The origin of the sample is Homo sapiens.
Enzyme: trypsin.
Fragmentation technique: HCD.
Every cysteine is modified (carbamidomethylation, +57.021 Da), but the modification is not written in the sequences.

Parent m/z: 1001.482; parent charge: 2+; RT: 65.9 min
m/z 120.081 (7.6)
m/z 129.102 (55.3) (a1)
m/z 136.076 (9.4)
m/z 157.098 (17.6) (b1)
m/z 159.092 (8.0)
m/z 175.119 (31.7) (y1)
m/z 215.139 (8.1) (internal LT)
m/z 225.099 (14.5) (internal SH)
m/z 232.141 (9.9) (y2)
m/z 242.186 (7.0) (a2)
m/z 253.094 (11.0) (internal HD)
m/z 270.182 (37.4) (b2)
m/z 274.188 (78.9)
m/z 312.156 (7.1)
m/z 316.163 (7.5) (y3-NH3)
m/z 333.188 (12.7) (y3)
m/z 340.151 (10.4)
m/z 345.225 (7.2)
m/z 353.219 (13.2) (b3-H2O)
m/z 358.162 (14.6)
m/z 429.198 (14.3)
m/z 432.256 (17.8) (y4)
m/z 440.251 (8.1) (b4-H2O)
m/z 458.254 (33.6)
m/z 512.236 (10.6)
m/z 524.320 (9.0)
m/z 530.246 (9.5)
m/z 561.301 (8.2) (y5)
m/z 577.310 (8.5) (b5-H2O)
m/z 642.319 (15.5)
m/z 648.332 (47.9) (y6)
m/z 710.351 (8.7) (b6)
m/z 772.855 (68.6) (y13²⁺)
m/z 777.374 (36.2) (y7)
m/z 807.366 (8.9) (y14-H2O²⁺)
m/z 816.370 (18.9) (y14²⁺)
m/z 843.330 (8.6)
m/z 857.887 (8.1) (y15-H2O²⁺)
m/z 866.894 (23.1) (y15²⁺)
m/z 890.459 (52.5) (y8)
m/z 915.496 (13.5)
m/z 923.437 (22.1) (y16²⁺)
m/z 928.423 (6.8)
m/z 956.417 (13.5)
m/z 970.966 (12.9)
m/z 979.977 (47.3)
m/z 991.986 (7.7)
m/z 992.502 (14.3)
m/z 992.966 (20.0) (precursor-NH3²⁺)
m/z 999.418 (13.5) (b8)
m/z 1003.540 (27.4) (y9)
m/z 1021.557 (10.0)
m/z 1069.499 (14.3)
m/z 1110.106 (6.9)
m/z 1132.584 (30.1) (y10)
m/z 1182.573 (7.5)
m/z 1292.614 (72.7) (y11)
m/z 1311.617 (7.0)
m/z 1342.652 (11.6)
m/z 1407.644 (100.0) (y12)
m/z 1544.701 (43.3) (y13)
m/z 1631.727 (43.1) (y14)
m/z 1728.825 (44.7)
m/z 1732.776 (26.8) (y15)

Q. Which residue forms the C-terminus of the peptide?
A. Residue: arginine (R).

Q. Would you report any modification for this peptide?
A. Yes, the peptide has carbamylation on the N-terminus.

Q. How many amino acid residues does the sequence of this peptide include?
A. It has 17 residues.

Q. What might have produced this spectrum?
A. (+43.01)-LLTSHDCEILESEVTGR (confidence 99%)

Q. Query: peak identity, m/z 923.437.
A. m/z 923.437 is assigned as y16²⁺, that is, the last 16 residues (LTSHDCEILESEVTGR), charge 2+.